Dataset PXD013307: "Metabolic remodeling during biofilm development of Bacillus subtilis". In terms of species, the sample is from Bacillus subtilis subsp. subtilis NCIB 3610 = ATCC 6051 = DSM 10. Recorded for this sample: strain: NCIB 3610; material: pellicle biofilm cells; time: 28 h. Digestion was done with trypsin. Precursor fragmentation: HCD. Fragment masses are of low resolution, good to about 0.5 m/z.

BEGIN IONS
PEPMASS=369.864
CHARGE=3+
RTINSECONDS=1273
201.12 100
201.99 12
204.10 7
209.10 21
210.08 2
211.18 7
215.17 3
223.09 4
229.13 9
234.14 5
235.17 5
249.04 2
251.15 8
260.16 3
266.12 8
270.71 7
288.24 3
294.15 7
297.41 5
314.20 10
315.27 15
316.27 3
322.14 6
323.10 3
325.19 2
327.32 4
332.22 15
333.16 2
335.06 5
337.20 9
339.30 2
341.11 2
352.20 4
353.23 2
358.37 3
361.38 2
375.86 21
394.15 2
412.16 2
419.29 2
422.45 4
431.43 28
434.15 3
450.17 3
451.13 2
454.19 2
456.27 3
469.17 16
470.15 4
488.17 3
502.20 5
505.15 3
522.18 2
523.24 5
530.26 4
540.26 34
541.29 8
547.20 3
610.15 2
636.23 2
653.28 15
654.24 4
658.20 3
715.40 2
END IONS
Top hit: DIEPIAHQGK - 99%
Modifications: none
Formula: C48H78N14O16
Intensity explained: 55%
Bond coverage: 7 of 9
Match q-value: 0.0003
Precursor neutral mass: 1106.570 Da
Residues whose order the peaks leave open: D1-I2, G9-K10
Fragment ions:
201.12  a2
204.10  y2
229.13  b2
314.20  y3-H2O
332.22  y3
375.86  y7^2+
431.43  y8-H2O^2+
469.17  y4
470.15  y4 13C
540.26  y5
541.29  y5 13C
653.28  y6
654.24  y6 13C